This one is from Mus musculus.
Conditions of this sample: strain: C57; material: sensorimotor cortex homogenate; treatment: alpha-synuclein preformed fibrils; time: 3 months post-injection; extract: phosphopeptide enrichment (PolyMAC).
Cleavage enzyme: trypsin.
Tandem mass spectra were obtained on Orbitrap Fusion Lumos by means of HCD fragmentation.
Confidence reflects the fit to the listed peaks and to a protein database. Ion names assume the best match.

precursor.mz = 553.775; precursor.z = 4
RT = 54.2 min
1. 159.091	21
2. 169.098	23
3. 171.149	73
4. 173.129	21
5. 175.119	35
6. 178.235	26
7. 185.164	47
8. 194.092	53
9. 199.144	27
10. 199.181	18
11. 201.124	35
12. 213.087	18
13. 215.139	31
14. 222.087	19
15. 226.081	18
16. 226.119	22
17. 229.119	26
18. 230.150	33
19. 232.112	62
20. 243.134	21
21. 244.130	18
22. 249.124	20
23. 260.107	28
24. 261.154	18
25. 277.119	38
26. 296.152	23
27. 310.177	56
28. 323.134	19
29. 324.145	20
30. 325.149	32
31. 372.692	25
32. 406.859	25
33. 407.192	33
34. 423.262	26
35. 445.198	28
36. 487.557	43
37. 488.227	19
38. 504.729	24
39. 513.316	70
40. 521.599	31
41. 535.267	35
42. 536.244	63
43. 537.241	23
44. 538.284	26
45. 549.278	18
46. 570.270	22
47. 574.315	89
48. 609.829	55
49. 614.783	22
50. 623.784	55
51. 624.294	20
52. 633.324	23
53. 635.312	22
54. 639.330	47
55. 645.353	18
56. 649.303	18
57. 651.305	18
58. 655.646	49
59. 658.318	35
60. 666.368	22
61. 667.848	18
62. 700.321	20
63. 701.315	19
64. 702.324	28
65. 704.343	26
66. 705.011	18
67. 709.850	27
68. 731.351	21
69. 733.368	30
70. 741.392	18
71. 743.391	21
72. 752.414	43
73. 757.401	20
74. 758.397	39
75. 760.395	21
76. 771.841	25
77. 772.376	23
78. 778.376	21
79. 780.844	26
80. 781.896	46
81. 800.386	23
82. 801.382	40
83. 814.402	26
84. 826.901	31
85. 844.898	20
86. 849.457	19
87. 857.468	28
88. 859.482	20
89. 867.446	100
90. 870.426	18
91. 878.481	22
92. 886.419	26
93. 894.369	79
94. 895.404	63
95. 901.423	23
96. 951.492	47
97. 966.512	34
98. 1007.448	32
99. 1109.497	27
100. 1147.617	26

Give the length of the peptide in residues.
Number of residues: 18.

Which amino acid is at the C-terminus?
K = lysine.

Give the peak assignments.
310.177 = y2, 423.262 = y3, 538.284 = y4, 639.330 = y5, 752.414 = y6, 867.446 = y7, 966.512 = y8, 709.850 = y11²⁺, 778.376 = y12²⁺, 826.901 = y13²⁺, 870.426 = y14²⁺, 704.343 = y17³⁺, 230.150 = b2, 1109.497 = b9, 623.784 = b10²⁺, 487.557 = b12³⁺, 895.404 = b15²⁺, 614.783 = b10-H2O²⁺, 886.419 = b15-H2O²⁺, 549.278 = precursor-H2O⁴⁺, 159.091 = immonium W

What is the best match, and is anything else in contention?
TKENSPHWEHVDLTDIYK
Confidence in the match: 99%

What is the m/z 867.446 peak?
The ion y7 accounts for m/z 867.446: the last 7 residues (DLTDIYK), charge 1+.